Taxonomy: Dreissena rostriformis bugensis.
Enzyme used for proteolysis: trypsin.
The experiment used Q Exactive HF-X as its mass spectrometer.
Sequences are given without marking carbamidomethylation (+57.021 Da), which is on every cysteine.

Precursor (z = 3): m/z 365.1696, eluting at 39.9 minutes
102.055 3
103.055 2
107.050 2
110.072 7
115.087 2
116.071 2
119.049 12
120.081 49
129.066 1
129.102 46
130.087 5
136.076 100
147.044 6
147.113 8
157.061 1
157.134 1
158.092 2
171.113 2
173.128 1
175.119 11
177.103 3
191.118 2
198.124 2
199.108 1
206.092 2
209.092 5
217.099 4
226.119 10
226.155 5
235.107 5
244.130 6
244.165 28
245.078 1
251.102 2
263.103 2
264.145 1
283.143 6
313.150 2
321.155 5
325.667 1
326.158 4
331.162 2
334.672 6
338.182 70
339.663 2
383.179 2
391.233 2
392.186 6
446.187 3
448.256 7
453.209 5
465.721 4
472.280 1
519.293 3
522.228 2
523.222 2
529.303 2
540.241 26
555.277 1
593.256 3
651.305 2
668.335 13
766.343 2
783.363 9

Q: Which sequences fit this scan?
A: YFDKDSYR 99%

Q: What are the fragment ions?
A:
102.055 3 n/a
103.055 2 n/a
107.050 2 n/a
110.072 7 n/a
115.087 2 n/a
116.071 2 n/a
119.049 12 n/a
120.081 49 immonium F
129.066 1 n/a
129.102 46 n/a
130.087 5 n/a
136.076 100 immonium Y
147.044 6 n/a
147.113 8 n/a
157.061 1 n/a
157.134 1 n/a
158.092 2 y1-NH3
171.113 2 n/a
173.128 1 n/a
175.119 11 y1
177.103 3 n/a
191.118 2 n/a
198.124 2 n/a
199.108 1 n/a
206.092 2 n/a
209.092 5 n/a
217.099 4 n/a
226.119 10 n/a
226.155 5 n/a
235.107 5 FD-CO internal
244.130 6 DK internal
244.165 28 n/a
245.078 1 n/a
251.102 2 SY internal
263.103 2 FD internal
264.145 1 n/a
283.143 6 a2
313.150 2 KDS-H2O internal
321.155 5 y2-NH3
325.667 1 y5-H2O++
326.158 4 y5-NH3++
331.162 2 KDS internal
334.672 6 y5++
338.182 70 y2
339.663 2 n/a
383.179 2 y6-H2O++
391.233 2 n/a
392.186 6 y6++
446.187 3 DKDS internal
448.256 7 n/a
453.209 5 n/a
465.721 4 y7++
472.280 1 n/a
519.293 3 n/a
522.228 2 y4-H2O
523.222 2 n/a
529.303 2 n/a
540.241 26 y4
555.277 1 n/a
593.256 3 n/a
651.305 2 y5-NH3
668.335 13 y5
766.343 2 y6-NH3
783.363 9 y6

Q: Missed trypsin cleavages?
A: After K4; 1 in total.

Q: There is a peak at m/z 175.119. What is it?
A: The peak at m/z 175.119 comes from y1, that is, the last residue (R), charge 1+.

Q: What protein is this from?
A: Phytanoyl-CoA dioxygenase family protein (DPMN_008067, A0A9D4MYI4, Dreissena polymorpha), residues 173 to 180.

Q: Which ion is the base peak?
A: The m/z 136.076 peak is immonium Y, meaning the immonium ion of tyrosine.